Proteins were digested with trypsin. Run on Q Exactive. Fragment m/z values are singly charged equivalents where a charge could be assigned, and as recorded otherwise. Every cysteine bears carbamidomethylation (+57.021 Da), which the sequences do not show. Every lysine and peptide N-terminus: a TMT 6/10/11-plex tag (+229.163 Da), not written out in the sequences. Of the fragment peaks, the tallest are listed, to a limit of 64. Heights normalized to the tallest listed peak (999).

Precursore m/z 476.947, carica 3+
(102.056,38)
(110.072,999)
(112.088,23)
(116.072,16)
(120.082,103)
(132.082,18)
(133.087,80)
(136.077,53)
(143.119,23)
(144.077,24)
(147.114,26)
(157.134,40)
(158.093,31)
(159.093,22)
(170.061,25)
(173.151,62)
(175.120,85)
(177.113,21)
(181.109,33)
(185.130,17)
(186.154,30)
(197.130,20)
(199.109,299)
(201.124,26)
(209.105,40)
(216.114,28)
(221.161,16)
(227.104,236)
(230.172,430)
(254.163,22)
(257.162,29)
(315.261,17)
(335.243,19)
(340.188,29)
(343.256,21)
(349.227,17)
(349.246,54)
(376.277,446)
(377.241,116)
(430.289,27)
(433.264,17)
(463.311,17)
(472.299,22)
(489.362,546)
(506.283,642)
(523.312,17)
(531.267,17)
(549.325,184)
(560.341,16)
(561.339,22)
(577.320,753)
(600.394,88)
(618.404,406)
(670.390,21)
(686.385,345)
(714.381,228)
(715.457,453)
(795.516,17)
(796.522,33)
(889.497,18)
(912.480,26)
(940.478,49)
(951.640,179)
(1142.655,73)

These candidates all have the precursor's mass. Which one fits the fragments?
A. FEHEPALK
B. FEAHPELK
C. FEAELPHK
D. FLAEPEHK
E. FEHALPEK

Answer: B, FEAHPELK. Count of matched b and y ions: 5 for A, 9 for B, 4 for C, 2 for D and 5 for E.

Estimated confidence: 99%
Fragment ions: 102.056 imm. E, 110.072 imm. H, 120.082 imm. F, 181.109 int. AH-CO, 199.109 int. PE-CO, 209.105 int. AH, 227.104 int. PE, 230.172 tag ion, 340.188 int. PEL, 349.227 y4-H2O²⁺, 349.246 a1, 376.277 y1, 377.241 b1, 489.362 y2, 506.283 b2, 549.325 a3, 577.320 b3, 600.394 y3-H2O, 618.404 y3, 686.385 a4, 714.381 b4, 715.457 y4, 912.480 a6, 940.478 b6